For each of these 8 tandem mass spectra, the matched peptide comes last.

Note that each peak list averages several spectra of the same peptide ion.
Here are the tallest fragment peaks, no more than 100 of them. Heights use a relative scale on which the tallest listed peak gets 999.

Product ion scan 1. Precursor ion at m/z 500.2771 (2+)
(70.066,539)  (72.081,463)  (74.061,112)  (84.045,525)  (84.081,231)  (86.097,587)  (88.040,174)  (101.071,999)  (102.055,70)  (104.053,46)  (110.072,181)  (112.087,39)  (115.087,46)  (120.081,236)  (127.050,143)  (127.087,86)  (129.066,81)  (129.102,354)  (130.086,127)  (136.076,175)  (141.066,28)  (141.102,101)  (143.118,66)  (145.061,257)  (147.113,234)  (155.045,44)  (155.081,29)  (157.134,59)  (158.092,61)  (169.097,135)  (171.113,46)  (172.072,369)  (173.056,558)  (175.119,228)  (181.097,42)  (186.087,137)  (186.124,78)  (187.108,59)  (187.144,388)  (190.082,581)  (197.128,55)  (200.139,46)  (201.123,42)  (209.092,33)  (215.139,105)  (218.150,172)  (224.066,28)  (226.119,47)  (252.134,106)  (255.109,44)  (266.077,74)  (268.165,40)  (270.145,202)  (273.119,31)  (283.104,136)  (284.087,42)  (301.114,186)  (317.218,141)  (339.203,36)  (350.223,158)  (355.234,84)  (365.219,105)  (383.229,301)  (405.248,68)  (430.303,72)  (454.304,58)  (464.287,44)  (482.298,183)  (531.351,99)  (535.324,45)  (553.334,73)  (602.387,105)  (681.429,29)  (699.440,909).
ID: DGQPATLVAK
Probability: 0.99
Competing matches: -
Peak identities:
70.066	P immonium
72.081	V immonium
74.061	T immonium
84.045	Q-NH3 immonium
84.081	K-NH3 immonium
86.097	L/I immonium
88.040	a1
101.071	Q immonium
129.102	y1-H2O
130.086	y1-NH3
141.102	internal-PA-CO
143.118	internal-VA-CO
145.061	a2
147.113	y1
155.045	b2-H2O
158.092	internal-GQ-CO
169.097	internal-PA
171.113	internal-VA
173.056	b2
186.087	internal-GQ
187.144	internal-TL-CO
197.128	internal-TL-H2O
200.139	y2-H2O
201.123	y2-NH3
215.139	internal-TL
218.150	y2
226.119	internal-QP
252.134	internal-PAT-H2O
270.145	internal-PAT
273.119	a3
283.104	b3-H2O
284.087	b3-NH3
301.114	b3
317.218	y3
350.223	y7(2+)
383.229	internal-PATL
405.248	y8-H2O(2+)
430.303	y4
482.298	internal-PATLV
531.351	y5
553.334	internal-PATLVA
602.387	y6
681.429	y7-H2O
699.440	y7

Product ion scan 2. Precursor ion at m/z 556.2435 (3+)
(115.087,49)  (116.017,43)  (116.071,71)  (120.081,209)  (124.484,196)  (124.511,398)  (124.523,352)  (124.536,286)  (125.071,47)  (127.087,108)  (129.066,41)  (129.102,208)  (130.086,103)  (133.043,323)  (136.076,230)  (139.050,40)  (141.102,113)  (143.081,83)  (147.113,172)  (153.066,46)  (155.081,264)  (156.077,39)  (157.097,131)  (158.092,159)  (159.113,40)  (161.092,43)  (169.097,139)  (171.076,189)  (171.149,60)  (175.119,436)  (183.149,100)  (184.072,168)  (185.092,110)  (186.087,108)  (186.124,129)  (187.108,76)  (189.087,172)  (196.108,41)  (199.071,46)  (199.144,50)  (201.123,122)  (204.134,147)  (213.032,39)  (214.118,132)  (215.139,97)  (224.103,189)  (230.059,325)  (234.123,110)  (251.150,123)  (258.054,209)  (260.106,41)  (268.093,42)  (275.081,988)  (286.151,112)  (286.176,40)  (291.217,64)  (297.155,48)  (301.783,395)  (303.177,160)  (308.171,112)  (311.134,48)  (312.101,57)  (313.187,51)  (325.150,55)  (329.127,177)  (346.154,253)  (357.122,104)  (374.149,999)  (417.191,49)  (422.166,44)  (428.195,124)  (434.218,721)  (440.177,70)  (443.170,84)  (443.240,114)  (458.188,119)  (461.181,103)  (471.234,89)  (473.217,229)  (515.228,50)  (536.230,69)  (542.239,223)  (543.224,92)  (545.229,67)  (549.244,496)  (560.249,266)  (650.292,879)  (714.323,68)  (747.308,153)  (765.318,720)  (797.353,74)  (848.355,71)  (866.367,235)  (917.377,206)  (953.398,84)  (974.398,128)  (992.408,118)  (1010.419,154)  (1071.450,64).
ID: C(cam)NVVSPGSTDTDMQR
Probability: 0.99
Competing matches: -
Peak identities:
127.087	internal-PG-CO
133.043	a1
155.081	internal-PG
157.097	internal-SP-CO
158.092	y1-NH3
159.113	internal-VS-CO
161.092	internal-ST-CO
169.097	internal-VS-H2O
171.076	internal-ST-H2O
171.149	internal-VV-CO
175.119	y1
185.092	internal-SP
186.124	internal-NV-CO
187.108	internal-VS
189.087	internal-ST
199.144	internal-VV
214.118	internal-NV
258.054	b2-NH3
260.106	internal-MQ
275.081	b2
286.151	y2-NH3
286.176	internal-VVS
303.177	y2
313.187	internal-NVV
346.154	a3
357.122	b3-NH3
374.149	b3
417.191	y3-NH3
434.218	y3
458.188	internal-PGSTD
473.217	b4
542.239	b5-H2O
543.224	b5-NH3
545.229	y10-H2O(2+)
549.244	y4
560.249	b5
650.292	y5
714.323	b7
747.308	y6-H2O
765.318	y6
848.355	y7-H2O
866.367	y7
953.398	y8
992.408	y9-H2O
1010.419	y9

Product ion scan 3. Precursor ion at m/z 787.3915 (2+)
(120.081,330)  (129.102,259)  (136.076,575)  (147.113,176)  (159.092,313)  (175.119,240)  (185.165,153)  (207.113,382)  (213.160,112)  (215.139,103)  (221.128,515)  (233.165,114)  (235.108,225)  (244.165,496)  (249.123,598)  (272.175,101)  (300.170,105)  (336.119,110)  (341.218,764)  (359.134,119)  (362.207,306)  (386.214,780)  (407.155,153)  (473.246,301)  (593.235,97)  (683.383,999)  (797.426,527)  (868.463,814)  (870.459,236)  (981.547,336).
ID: AYGDWLANPLSPGGR
Probability: 0.99
Competing matches: -
Peak identities:
136.076	Y immonium
159.092	W immonium
175.119	y1
207.113	a2
235.108	b2
272.175	internal-WL-CO
300.170	internal-WL
336.119	internal-YGD
359.134	internal-GDW
386.214	y4
407.155	b4
473.246	y5
593.235	b5
683.383	y7
797.426	y8
868.463	y9
981.547	y10

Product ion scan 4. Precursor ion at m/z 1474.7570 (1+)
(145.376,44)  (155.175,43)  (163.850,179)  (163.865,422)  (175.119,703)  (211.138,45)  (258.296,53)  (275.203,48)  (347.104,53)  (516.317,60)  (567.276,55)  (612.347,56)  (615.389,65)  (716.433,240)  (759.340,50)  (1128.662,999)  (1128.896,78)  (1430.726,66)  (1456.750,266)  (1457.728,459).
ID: C(cam)ADLGLETVIVER
Probability: 0.90
Competing matches: -
Peak identities:
175.119	y1
347.104	b3
516.317	y4
615.389	y5
716.433	y6
759.340	b7
1128.662	y10
1456.750	parent-H2O
1457.728	parent-NH3

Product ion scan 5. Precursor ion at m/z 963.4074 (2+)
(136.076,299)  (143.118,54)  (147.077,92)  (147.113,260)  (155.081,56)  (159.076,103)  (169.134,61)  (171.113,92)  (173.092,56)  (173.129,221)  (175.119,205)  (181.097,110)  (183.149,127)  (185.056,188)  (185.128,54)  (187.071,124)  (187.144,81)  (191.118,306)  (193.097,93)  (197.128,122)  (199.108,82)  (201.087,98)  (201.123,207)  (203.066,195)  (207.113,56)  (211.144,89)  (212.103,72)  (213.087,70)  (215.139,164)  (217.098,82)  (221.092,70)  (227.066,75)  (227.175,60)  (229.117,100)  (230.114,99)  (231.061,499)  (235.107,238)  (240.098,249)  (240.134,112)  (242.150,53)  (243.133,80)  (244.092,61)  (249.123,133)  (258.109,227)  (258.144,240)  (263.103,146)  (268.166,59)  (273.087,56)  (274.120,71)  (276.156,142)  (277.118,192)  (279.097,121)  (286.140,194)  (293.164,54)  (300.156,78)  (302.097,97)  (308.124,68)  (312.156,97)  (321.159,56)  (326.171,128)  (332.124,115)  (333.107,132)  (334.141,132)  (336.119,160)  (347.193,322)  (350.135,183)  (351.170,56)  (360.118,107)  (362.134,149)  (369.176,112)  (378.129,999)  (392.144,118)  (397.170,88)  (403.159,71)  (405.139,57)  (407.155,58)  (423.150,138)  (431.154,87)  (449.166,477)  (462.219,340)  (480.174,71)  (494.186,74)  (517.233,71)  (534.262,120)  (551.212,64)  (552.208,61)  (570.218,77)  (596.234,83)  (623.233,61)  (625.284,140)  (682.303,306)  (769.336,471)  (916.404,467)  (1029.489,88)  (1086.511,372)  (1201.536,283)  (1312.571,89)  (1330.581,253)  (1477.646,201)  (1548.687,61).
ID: DDFAFEDGLFSGYDAEK
Probability: 0.99
Competing matches: -
Peak identities:
136.076	Y immonium
143.118	internal-GL-CO
147.113	y1
159.076	internal-DA-CO
171.113	internal-GL
173.092	internal-AE-CO
187.071	internal-DA
193.097	internal-GY-CO
201.087	internal-AE
203.066	a2
207.113	internal-FS-CO
217.098	internal-FS-H2O
221.092	internal-GY
231.061	b2
235.107	internal-FS
249.123	internal-FE-CO
258.144	y2-H2O
263.103	internal-DF
276.156	y2
277.118	internal-FE
279.097	internal-YD
286.140	internal-DGL
302.097	internal-EDG
308.124	internal-SGY
334.141	internal-DFA
336.119	internal-GYD
347.193	y3
350.135	a3
360.118	b3-H2O
378.129	b3
392.144	internal-FED
407.155	internal-GYDA
423.150	internal-SGYD
431.154	b4-H2O
449.166	b4
462.219	y4
596.234	b5
625.284	y5
682.303	y6
769.336	y7
916.404	y8
1029.489	y9
1086.511	y10
1201.536	y11
1312.571	y12-H2O
1330.581	y12
1477.646	y13
1548.687	y14

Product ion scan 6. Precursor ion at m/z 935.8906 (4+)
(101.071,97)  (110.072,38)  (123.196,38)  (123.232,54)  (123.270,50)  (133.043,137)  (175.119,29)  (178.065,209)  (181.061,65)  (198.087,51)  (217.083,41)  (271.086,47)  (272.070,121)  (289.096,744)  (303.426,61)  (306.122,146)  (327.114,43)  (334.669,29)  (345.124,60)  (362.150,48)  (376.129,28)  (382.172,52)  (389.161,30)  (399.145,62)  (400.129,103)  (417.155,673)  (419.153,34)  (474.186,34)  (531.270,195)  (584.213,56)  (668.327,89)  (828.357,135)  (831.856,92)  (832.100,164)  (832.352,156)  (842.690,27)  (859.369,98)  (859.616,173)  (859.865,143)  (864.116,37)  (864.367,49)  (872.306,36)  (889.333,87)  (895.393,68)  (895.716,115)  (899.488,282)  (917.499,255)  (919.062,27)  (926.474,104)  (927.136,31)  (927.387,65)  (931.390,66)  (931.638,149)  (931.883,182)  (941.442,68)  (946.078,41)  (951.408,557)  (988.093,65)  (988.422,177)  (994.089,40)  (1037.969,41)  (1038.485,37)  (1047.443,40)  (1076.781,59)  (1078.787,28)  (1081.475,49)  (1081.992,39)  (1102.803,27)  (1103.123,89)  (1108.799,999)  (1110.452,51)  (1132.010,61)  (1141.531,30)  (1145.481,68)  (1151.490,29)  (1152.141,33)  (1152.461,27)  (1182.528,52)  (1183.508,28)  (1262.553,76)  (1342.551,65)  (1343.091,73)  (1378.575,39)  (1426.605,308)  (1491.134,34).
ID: C(cam)QQPSC(cam)QPAC(cam)C(cam)TTSC(cam)C(cam)RPSSSVSLLC(cam)HPVC(cam)R
Probability: 0.99
Competing matches: -
Peak identities:
101.071	Q immonium
110.072	H immonium
133.043	a1
175.119	y1
271.086	b2-H2O
272.070	b2-NH3
289.096	b2
327.114	internal-PSC(cam)-H2O
334.669	y5(2+)
345.124	internal-PSC(cam)
376.129	internal-SC(cam)Q
389.161	a3
399.145	b3-H2O
400.129	b3-NH3
417.155	b3
531.270	y4
584.213	b5-NH3
668.327	y5
828.357	y6
831.856	y28(4+)
832.100	y28(4+) isotope
832.352	y28(4+) 2nd isotope
872.306	b7-NH3
889.333	b7
895.393	y22(3+)
895.716	y22(3+) isotope
919.062	y23(3+)
931.390	parent-H2O(4+)
931.638	parent-NH3(4+)
931.883	parent-NH3(4+) isotope
941.442	y7
951.408	y24(3+)
994.089	y25(3+)
1037.969	y17(2+)
1038.485	y17(2+) isotope
1047.443	y26(3+)
1081.475	y18(2+)
1081.992	y18(2+) isotope
1103.123	b28(3+)
1108.799	y28(3+)
1132.010	y19(2+)
1151.490	y29(3+)
1182.528	y20(2+)
1262.553	y21(2+)
1342.551	y22(2+)
1426.605	y24(2+)

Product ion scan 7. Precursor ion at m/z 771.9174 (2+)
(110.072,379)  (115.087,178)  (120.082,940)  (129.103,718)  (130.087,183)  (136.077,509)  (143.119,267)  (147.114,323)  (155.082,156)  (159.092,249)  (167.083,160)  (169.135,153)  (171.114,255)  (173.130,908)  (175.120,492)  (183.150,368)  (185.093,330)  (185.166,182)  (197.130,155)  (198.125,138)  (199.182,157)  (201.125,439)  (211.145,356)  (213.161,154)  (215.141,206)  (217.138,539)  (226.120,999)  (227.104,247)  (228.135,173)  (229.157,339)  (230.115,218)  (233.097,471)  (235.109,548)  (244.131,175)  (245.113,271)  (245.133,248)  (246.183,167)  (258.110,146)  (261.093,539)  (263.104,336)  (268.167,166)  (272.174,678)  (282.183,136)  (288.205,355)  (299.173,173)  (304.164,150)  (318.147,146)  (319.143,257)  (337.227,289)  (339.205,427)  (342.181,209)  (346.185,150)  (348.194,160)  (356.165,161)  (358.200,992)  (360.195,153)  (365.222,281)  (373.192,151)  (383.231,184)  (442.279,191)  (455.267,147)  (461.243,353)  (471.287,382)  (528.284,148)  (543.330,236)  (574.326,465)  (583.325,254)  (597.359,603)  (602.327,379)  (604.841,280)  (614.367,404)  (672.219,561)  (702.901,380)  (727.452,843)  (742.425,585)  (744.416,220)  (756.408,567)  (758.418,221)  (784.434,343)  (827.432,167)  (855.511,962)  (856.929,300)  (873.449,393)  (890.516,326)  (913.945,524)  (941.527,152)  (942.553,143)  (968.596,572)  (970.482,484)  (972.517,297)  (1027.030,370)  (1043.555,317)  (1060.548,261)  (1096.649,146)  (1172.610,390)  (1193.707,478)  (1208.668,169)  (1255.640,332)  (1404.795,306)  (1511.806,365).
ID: DFSPQILQATGIPR
Probability: 0.99
Competing matches: -
Peak identities:
120.082	F immonium
175.120	y1
230.115	internal-ATG
235.109	a2
263.104	b2
268.167	internal-GIP
272.174	y2
339.205	internal-PQI
442.279	y4
543.330	y5
597.359	y11(2+)
614.367	y6
742.425	y7
855.511	y8
968.596	y9
1096.649	y10
1193.707	y11

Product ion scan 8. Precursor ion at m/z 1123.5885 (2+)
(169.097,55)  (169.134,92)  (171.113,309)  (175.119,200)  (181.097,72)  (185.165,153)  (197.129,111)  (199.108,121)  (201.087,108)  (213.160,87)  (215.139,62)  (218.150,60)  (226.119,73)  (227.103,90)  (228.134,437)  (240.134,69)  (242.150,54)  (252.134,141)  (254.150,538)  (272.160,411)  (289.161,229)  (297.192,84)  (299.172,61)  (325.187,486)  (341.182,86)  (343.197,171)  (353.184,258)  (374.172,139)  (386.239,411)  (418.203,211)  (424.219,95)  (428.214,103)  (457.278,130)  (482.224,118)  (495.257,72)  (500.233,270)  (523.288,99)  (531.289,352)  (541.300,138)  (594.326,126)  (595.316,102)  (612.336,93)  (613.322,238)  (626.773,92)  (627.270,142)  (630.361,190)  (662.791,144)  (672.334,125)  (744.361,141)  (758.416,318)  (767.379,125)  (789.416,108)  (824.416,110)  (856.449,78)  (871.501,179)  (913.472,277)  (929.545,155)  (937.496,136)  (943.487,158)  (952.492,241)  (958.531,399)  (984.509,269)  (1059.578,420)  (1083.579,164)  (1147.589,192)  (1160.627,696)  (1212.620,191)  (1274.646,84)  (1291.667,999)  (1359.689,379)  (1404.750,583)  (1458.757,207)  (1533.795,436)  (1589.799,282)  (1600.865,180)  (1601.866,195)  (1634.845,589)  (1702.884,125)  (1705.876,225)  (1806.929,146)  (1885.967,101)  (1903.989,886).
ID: AVTAPTATEIMTTSIQVLENR
Probability: 0.99
Competing matches: -
Peak identities:
169.097	internal-AP
171.113	b2
175.119	y1
181.097	internal-PT-H2O
185.165	internal-VL-CO
199.108	internal-PT
213.160	internal-VL
228.134	internal-QV
242.150	internal-IQ
254.150	b3-H2O
272.160	b3
289.161	y2
325.187	b4-H2O
341.182	internal-APTA
343.197	b4
374.172	internal-EIM
418.203	y3
500.233	internal-PTATE
523.288	b6-H2O
531.289	y4
541.300	b6
594.326	b7-H2O
612.336	b7
613.322	internal-PTATEI
630.361	y5
758.416	y6
824.416	b9-H2O
871.501	y7
937.496	b10-H2O
943.487	y17-H2O(2+)
952.492	y17(2+)
958.531	y8
1059.578	y9
1160.627	y10
1274.646	y11-NH3
1291.667	y11
1404.750	y12
1533.795	y13
1634.845	y14
1705.876	y15
1806.929	y16
1885.967	y17-H2O
1903.989	y17

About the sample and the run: The sample was taken from Escherichia coli. Fragmentation | HCD.